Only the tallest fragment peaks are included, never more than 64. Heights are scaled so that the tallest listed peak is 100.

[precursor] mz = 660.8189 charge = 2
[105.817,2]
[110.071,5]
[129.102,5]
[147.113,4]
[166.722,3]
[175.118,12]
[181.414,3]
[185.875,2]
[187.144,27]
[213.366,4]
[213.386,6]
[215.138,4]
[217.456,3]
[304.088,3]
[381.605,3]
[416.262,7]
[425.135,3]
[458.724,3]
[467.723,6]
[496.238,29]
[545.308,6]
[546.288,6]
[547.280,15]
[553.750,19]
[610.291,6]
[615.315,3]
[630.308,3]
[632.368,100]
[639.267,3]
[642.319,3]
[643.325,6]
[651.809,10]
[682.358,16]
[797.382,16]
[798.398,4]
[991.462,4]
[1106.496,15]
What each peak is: 110.07 -> immonium H; 175.12 -> y(1); 187.14 -> a(2); 215.14 -> b(2); 416.26 -> y(3); 458.72 -> y(7)-H2O^2+; 467.72 -> y(7)^2+; 496.24 -> y(8)^2+; 545.31 -> y(4); 553.75 -> y(9)^2+; 610.29 -> y(10)^2+; 639.27 -> b(6); 651.81 -> precursor-H2O^2+; 682.36 -> y(5); 797.38 -> y(6); 991.46 -> y(8); 1106.50 -> y(9)
Best candidate: TIDGHDHEQIR - near certain
Theoretical neutral mass: 1319.6218 Da; Precursor error: +1.1 ppm; Share of listed intensity explained: 51%; Bonds covered: 9 of 10

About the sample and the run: The sample derives from Maribacter sp. MAR_2009_72. Conditions of this sample: strain: MAR_2009_72 (DSM 29384); material: cells; medium: HaHa_100V with 0.3 g/L casamino acids; treatment: galactose; dose: 2 g/L; time: harvest at OD600 0.25. enzyme=trypsin. The spectra come from Q Exactive HF, and fragmentation was by HCD.